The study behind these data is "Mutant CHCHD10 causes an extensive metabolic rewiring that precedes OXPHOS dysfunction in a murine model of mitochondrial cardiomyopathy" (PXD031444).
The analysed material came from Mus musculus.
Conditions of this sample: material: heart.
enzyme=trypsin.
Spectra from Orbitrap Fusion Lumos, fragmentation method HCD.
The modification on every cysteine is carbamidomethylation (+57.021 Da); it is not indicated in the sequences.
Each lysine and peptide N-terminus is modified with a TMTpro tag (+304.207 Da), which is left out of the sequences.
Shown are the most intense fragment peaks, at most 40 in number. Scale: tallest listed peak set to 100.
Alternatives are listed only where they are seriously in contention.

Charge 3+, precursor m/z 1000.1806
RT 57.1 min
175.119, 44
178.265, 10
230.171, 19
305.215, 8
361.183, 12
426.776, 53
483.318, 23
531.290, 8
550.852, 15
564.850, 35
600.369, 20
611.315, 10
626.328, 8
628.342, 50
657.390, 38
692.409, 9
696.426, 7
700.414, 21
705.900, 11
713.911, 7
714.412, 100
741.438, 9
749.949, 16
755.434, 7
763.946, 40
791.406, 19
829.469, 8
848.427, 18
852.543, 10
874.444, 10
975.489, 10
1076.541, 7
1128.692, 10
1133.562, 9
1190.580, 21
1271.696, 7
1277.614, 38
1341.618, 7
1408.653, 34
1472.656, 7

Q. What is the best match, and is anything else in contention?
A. KDLYANNVMSGGTTM(ox)YPGIADR
Confidence: 0.98

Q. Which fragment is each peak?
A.
175.119 y1
305.215 tag ion
361.183 y3
426.776 b2²⁺
483.318 b3²⁺
531.290 y5
564.850 b4²⁺
600.369 b5²⁺
611.315 y6-NH3
628.342 y6
657.390 b6²⁺
705.900 b7-NH3²⁺
714.412 b7²⁺
755.434 b8-NH3²⁺
763.946 b8²⁺
791.406 y7
829.469 b9²⁺
852.543 b2
874.444 y8-CH4SO
975.489 y9-CH4SO
1076.541 y10-CH4SO
1128.692 b4
1133.562 y11-CH4SO
1190.580 y12-CH4SO
1277.614 y13-CH4SO
1341.618 y13
1408.653 y14-CH4SO
1472.656 y14

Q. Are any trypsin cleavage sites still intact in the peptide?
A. 1 missed: after K1.

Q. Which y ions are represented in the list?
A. y1, y3, y5, y6, y7, y13 and y14.

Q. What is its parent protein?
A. Actin, alpha skeletal muscle (Acta1, P68134), residues 293 to 314.

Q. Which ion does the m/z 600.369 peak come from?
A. You are looking at b5²⁺ at m/z 600.369, which corresponds to the first 5 residues (KDLYA), charge 2+.